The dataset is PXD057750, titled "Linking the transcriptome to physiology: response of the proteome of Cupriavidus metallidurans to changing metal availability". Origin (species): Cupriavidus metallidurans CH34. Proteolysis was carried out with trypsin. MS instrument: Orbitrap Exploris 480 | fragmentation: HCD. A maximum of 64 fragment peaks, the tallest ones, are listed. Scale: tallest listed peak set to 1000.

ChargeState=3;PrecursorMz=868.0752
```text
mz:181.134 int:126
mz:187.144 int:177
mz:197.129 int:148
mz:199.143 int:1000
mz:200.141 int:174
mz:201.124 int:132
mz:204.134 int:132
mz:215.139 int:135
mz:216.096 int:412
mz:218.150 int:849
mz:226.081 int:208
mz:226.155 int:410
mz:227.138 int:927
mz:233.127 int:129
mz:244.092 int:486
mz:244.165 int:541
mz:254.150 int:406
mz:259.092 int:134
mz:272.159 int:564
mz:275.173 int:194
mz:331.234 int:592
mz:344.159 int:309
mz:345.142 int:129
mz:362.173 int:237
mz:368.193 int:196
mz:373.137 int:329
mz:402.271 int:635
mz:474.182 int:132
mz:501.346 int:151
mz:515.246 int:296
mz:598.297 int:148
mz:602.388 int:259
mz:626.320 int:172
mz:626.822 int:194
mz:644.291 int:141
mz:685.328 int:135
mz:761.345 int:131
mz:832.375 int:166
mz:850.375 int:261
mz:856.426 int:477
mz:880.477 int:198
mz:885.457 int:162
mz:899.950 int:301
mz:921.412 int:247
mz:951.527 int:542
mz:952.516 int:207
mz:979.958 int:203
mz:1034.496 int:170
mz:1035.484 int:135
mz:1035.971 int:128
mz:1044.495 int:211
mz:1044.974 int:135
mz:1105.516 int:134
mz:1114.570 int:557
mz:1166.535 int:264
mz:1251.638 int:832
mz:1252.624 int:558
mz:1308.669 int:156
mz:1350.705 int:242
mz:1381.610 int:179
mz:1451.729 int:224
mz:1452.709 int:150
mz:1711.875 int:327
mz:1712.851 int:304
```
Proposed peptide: (+57.02)-LTNEEC(+57.02)SPYTVHYAYDTVALAK [0.70]
Measured neutral mass: 2601.204 Da
Annotation: {"200.14": "y2-18", "201.12": "y2-17", "216.10": "int(TN)", "218.15": "y2", "226.08": "int(NE-18)", "244.09": "int(NE)", "244.17": "a2", "254.15": "b2-18", "259.09": "int(EE)", "272.16": "b2", "331.23": "y3", "344.16": "int(PYT-18)", "345.14": "int(TNE)", "362.17": "int(PYT)", "368.19": "b3-18", "373.14": "int(NEE)", "402.27": "y4", "474.18": "int(TNEE)", "501.35": "y5", "515.25": "b4", "598.30": "int(PYTVH)", "602.39": "y6", "626.32": "y11^2", "626.82": "y11^2+i", "644.29": "b5", "856.43": "y15^2", "880.48": "y8", "899.95": "y16^2", "951.53": "y9", "979.96": "y17^2", "1035.48": "y18-18^2", "1035.97": "y18-17^2", "1044.50": "y18^2", "1114.57": "y10", "1251.64": "y11", "1350.71": "y12", "1451.73": "y13", "1711.88": "y15"}